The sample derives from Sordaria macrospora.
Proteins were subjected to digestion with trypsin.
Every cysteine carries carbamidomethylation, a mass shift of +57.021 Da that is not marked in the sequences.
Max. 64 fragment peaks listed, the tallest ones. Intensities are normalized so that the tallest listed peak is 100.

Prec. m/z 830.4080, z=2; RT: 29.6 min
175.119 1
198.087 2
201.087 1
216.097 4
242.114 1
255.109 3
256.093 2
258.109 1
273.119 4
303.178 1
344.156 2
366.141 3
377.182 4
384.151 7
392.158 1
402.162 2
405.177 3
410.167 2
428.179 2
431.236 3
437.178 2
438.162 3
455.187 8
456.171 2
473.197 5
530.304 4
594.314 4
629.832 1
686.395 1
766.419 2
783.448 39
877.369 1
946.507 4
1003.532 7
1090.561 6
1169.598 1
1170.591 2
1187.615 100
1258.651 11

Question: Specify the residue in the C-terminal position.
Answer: The residue is arginine (R).

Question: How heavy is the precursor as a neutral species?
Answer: 1658.801 Da, where the mass equals 2 times (m/z − 1.00728).

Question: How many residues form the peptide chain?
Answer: 16 residues.

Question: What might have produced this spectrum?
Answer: EGSQAPSGYPGVVQQR 0.99

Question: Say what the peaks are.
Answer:
mz,ion
175.119,y1
198.087,internal-SQ-H2O
216.097,internal-SQ
242.114,internal-PSG
255.109,internal-GSQ-H2O
256.093,b3-H2O
273.119,internal-GSQ
303.178,y2
344.156,internal-GSQA
384.151,b4-H2O
402.162,b4
405.177,internal-PSGY
431.236,y3
455.187,b5-H2O
456.171,b5-NH3
473.197,b5
530.304,y4
594.314,y11++
629.832,y12++
686.395,y6
766.419,y7-NH3
783.448,y7
877.369,b9
946.507,y8
1003.532,y9
1090.561,y10
1169.598,y11-H2O
1170.591,y11-NH3
1187.615,y11
1258.651,y12

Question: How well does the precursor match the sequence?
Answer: The theoretical value, m/z 830.4079, yields a relative error of +0.1 ppm.

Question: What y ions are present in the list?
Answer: y1, y2, y3, y4, y6, y7, y8, y9, y10, y11 and y12.

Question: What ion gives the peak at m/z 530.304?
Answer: Peak at m/z 530.304, assigned y4: the last 4 residues (VQQR), charge 1+.

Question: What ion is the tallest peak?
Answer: mz=1187.615; ion=y11; description=the last 11 residues (PSGYPGVVQQR), charge 1+